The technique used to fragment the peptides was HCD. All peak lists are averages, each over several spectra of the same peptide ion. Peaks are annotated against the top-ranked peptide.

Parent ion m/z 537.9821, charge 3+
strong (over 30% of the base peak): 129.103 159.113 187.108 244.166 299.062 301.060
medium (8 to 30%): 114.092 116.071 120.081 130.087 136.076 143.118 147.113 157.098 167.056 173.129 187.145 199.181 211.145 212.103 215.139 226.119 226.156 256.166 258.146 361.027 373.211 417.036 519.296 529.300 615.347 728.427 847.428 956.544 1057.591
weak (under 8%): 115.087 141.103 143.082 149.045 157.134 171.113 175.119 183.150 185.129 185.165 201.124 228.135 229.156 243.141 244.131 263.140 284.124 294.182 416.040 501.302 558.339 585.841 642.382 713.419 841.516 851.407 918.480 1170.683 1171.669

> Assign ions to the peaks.
147.113 y1, 373.211 y3, 501.302 y4, 615.347 y5, 728.427 y6, 841.516 y7, 956.544 y8, 1057.591 y9, 529.300 y9++, 1170.683 y10, 585.841 y10++, 642.382 y11++, 713.419 y13++, 187.108 b2, 258.146 b3, 129.103 y1-H2O, 130.087 y1-NH3, 159.113 a2, 256.166 internal AAL, 1171.669 y10 iso1

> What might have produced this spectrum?
- SVAALITDIINKPEK (95%)